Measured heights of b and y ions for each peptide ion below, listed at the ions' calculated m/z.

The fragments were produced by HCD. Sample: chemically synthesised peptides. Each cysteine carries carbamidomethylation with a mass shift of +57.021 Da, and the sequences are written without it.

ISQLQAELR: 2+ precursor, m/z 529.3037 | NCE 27
(175.119 11) <y1>
(201.123 25) <b2>
(288.203 24) <y2>
(308.674 4) <y5++>
(329.182 36) <b3>
(365.216 3) <y6++>
(417.246 20) <y3>
(429.246 26) <y7++>
(442.266 13) <b4>
(472.762 25) <y8++>
(488.283 60) <y4>
(570.325 5) <b5>
(616.341 100) <y5>
(641.362 2) <b6>
(729.425 99) <y6>
(770.404 2) <b7>
(857.484 47) <y7>
(944.516 64) <y8>

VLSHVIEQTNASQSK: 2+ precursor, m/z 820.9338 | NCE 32
(147.113 6) <y1>
(213.160 8) <b2>
(234.145 24) <y2>
(300.192 2) <b3>
(362.203 9) <y3>
(432.215 2) <y8++>
(437.251 60) <b4>
(449.235 28) <y4>
(453.756 2) <b8++>
(520.273 14) <y5>
(536.319 61) <b5>
(561.301 2) <b10++>
(596.820 6) <b11++>
(634.315 14) <y6>
(649.403 23) <b6>
(671.341 36) <y12++>
(714.857 32) <y13++>
(735.363 22) <y7>
(771.400 9) <y14++>
(778.446 13) <b7>
(863.422 18) <y8>
(906.504 10) <b8>
(992.464 49) <y9>
(1007.552 5) <b9>
(1105.548 100) <y10>
(1121.595 6) <b10>
(1192.632 9) <b11>
(1204.617 47) <y11>
(1279.664 4) <b12>
(1341.676 5) <y12>
(1407.723 3) <b13>
(1428.708 10) <y13>
(1494.755 1) <b14>

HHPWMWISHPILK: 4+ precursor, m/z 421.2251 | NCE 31
(138.066 3) <b2++>
(147.113 23) <y1>
(235.670 20) <y4++>
(260.197 27) <y2>
(275.125 100) <b2>
(279.632 31) <b4++>
(304.200 6) <y5++>
(345.152 3) <b5++>
(347.716 7) <y6++>
(373.281 5) <y3>
(404.258 5) <y7++>
(438.192 6) <b6++>
(469.925 5) <y11+++>
(470.334 53) <y4>
(497.298 6) <y8++>
(558.257 20) <b4>
(562.818 3) <y9++>
(606.780 1) <b9++>
(607.393 6) <y5>
(655.306 3) <b10++>
(689.298 13) <b5>
(694.425 34) <y6>
(807.509 19) <y7>
(875.377 7) <b6>
(993.588 8) <y8>

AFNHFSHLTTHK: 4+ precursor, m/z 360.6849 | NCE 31
(147.113 62) <y1>
(219.113 12) <b2>
(284.172 77) <y2>
(300.179 9) <y5++>
(368.709 15) <y6++>
(369.861 5) <y9+++>
(385.219 38) <y3>
(407.876 7) <y10+++>
(412.225 11) <y7++>
(485.759 16) <y8++>
(486.267 100) <y4>
(554.288 22) <y9++>
(599.351 53) <y5>
(611.310 8) <y10++>
(736.410 7) <y6>
(823.442 19) <y7>
(970.510 17) <y8>

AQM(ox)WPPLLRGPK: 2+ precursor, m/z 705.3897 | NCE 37
(147.113 13) <y1>
(200.103 31) <b2>
(301.187 3) <y3>
(347.138 25) <b3>
(390.758 3) <y7++>
(439.285 18) <y8++>
(457.288 4) <y4>
(570.372 3) <y5>
(780.509 25) <y7>
(877.562 100) <y8>
(1063.641 18) <y9>
(1210.677 2) <y10>

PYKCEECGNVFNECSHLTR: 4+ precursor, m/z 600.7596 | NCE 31
(175.119 33) <y1>
(261.123 29) <b2>
(263.658 14) <y4++>
(276.167 48) <y2>
(307.174 14) <y5++>
(387.190 43) <y6++>
(389.251 43) <y3>
(404.171 14) <b6++>
(451.711 19) <y7++>
(484.186 33) <b7++>
(508.733 100) <y8++>
(512.697 19) <b8++>
(526.310 48) <y4>
(531.901 10) <y13+++>
(549.249 10) <b4>
(569.718 67) <b9++>
(613.342 71) <y5>
(631.801 71) <y10++>
(678.292 14) <b5>
(688.822 19) <y11++>
(713.972 19) <y17+++>
(717.333 52) <y12++>
(749.808 5) <b12++>
(768.326 38) <y18+++>
(773.372 76) <y6>
(797.348 29) <y13++>
(807.334 19) <b6>
(902.415 43) <y7>
(1006.406 19) <y16++>
(1016.458 67) <y8>
(1024.386 10) <b8>
(1138.429 19) <b9>
(1163.526 33) <y9>
(1237.498 10) <b10>

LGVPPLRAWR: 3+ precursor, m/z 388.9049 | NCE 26
(171.113 5) <b2>
(175.119 2) <y1>
(270.181 2) <b3>
(399.740 7) <y6++>
(448.267 100) <y7++>
(497.801 16) <y8++>
(526.312 87) <y9++>

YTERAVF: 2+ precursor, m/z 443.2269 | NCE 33
(166.086 38) <y1>
(265.118 5) <b2>
(265.155 5) <y2>
(275.635 3) <b4++>
(311.153 3) <b5++>
(492.293 12) <y4>
(550.262 18) <b4>
(621.336 71) <y5>
(720.367 17) <b6>
(722.383 100) <y6>

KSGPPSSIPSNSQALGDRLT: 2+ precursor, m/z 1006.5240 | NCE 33
(216.134 2) <b2>
(370.208 2) <b4>
(389.251 21) <y3>
(504.278 2) <y4>
(554.293 4) <b6>
(561.299 14) <y5>
(629.823 2) <y12++>
(641.325 8) <b7>
(674.383 7) <y6>
(745.420 6) <y7>
(754.409 29) <b8>
(821.923 4) <y16++>
(851.462 1) <b9>
(870.450 42) <y17++>
(873.479 3) <y8>
(890.453 6) <b18++>
(898.961 6) <y18++>
(938.494 1) <b10>
(946.995 4) <b19++>
(960.511 6) <y9>
(1074.554 3) <y10>
(1139.569 2) <b12>
(1161.586 6) <y11>
(1258.639 100) <y12>
(1371.723 7) <y13>
(1458.755 4) <y14>
(1545.787 1) <y15>
(1642.839 1) <y16>

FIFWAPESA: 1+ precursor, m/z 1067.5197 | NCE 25
(261.160 9) <b2>
(403.182 100) <y4>
(408.228 24) <b3>
(474.219 39) <y5>
(594.307 22) <b4>
(660.299 8) <y6>
(665.345 76) <b5>
(762.397 4) <b6>
(807.367 7) <y7>
(978.472 8) <b8>

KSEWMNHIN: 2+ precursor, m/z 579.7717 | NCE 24
(133.061 11) <y1>
(216.134 4) <b2>
(246.145 14) <y2>
(345.177 4) <b3>
(383.204 8) <y3>
(457.203 71) <b7++>
(497.247 7) <y4>
(513.745 100) <b8++>
(531.256 6) <b4>
(628.287 7) <y5>
(662.297 2) <b5>
(776.340 5) <b6>
(814.366 9) <y6>
(913.398 37) <b7>
(943.409 7) <y7>
(1026.483 4) <b8>
(1030.441 22) <y8>

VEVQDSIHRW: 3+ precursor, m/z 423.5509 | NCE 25
(205.097 3) <y1>
(229.118 35) <b2>
(249.632 2) <y3++>
(328.187 1) <b3>
(349.690 4) <y5++>
(361.198 11) <y2>
(407.204 7) <y6++>
(471.233 25) <y7++>
(498.257 22) <y3>
(520.767 100) <y8++>
(585.289 61) <y9++>
(611.341 6) <y4>
(698.373 12) <y5>
(813.400 30) <y6>
(941.459 10) <y7>

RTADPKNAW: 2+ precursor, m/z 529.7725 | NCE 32
(205.097 10) <y1>
(276.134 7) <y2>
(329.193 1) <b3>
(335.188 3) <b6++>
(390.177 2) <y3>
(392.209 8) <b7++>
(401.198 1) <y7++>
(427.728 14) <b8++>
(444.220 100) <b4>
(518.272 1) <y4>
(541.273 6) <b5>
(615.325 17) <y5>
(669.368 14) <b6>
(783.411 5) <b7>
(801.389 3) <y7>
(854.448 2) <b8>